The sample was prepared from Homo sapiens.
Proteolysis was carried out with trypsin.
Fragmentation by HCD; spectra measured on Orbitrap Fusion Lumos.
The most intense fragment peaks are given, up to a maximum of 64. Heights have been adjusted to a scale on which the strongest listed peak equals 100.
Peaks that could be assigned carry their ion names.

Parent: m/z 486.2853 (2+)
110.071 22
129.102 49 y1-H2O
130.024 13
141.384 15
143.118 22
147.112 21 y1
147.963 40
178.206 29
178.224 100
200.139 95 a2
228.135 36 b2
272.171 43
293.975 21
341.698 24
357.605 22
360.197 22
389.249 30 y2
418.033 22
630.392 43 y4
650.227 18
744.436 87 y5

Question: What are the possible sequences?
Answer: NLNLQK(gg)K
Chance of being right: 98%

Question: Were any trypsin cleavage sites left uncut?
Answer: Missed cleavages: none.

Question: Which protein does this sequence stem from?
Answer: Dual specificity protein kinase TTK (TTK, P33981), residues 186 to 192.

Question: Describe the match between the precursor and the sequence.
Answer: The theoretical m/z is 486.2853, which gives an error of +0.1 ppm.

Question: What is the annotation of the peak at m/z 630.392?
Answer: Peak at m/z 630.392, assigned y4: the last 4 residues (LQKK), charge 1+.